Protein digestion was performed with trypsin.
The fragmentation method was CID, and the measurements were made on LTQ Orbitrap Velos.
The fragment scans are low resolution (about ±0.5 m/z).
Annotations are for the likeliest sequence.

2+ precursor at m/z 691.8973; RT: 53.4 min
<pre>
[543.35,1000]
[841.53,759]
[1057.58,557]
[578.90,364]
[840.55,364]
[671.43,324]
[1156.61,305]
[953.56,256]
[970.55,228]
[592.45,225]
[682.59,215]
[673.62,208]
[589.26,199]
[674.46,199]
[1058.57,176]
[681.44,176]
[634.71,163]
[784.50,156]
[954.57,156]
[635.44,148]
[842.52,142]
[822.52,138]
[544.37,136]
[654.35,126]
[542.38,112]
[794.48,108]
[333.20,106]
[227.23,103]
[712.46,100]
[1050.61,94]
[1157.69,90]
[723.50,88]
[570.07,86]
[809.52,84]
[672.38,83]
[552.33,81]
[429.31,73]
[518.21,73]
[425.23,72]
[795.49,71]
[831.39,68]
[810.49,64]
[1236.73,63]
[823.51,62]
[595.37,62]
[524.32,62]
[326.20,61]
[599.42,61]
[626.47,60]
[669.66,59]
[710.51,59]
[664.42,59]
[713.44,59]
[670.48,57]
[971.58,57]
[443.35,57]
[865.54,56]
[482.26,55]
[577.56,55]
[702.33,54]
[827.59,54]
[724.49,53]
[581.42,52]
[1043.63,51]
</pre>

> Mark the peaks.
333.20 y3 +GEK | 543.35 y5 +PL | 671.43 y6 +Q | 784.50 y7 +L | 841.53 y8 +G | 970.55 y9 +E | 1057.58 y10 +S | 1156.61 y11 +V | 578.90 y11 2+ | 635.44 y12 2+ +L | 227.23 b2 +LL | 326.20 b3 +V | 542.38 b5 +SE | 599.42 b6 +G | 712.46 b7 +L | 840.55 b8 +Q | 1050.61 b10 +PL | 1236.73 b12 +GE | 429.31 y4-NH3 | 654.35 y6-NH3 | 953.56 y9-NH3 | 570.07 y11-H2O 2+ | 626.47 y12-H2O 2+ | 524.32 b5-H2O | 581.42 b6-H2O | 822.52 b8-H2O | 544.37 y5 13C | 672.38 y6 13C | 713.44 b7 13C | 842.52 y8 13C | 954.57 y9-NH3 13C | 971.58 y9 13C | 1058.57 y10 13C | 1157.69 y11 13C

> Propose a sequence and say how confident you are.
LLVSEGLQPLGEK, probability 99%

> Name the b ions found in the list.
b2, b3, b5, b6, b7, b8, b10 and b12.

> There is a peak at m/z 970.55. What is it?
m/z 970.55 = y9; the last 9 residues (EGLQPLGEK), charge 1+.